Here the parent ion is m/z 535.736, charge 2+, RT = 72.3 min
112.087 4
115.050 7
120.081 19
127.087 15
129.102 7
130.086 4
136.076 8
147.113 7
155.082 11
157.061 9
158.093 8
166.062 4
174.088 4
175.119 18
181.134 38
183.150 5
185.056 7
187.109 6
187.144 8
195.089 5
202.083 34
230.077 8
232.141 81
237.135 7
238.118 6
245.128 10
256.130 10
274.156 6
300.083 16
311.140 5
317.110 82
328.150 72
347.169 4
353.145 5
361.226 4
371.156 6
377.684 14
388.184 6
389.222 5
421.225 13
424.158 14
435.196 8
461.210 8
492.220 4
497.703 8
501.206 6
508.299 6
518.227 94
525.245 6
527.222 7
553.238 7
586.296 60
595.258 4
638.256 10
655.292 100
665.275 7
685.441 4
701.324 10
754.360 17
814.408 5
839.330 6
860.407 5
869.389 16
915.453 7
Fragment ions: 655.292 (y6); 317.110 (b3); 232.141 (y2); 328.150 (y6++); 202.083 (b2); 175.119 (y1); 754.360 (y7); 869.389 (y8); 300.083 (b3-NH3); 377.684 (y7++); 424.158 (int HGND); 230.077 (int ND); 435.196 (y8++); 461.210 (y4); 158.093 (y1-NH3); 553.238 (b5); 237.135 (int VH); 185.056 (b2-NH3); 527.222 (precursor-NH3++); 501.206 (y5-NH3); 839.330 (b8); 525.245 (a5); 195.089 (int HG); 492.220 (y9++); 347.169 (y3); 112.087 (imm(R-NH3)); 174.088 (a2)
Assignment: SNDVHGNDGR
Estimated confidence: 99%
Mods: none | Formula: C40H63N17O18 | Calculated monoisotopic mass: 1069.4537 Da | Intensity explained: 56% | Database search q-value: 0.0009 | Observed mass: 1069.457 Da | Peptide ends: one end was not made by the enzyme | Residues the ladder does not order: none

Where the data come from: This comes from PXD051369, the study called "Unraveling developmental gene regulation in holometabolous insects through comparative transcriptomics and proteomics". Sample species: Bombyx mori. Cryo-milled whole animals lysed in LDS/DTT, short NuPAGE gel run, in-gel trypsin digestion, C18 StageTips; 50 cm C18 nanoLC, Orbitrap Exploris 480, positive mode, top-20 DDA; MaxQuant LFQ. Experimental condition: material: whole animal; time: pupa, day 3 post-pupation; stage: pupa. The protease used was trypsin. The mass spectrometer used was Orbitrap Exploris 480, with HCD as the fragmentation method.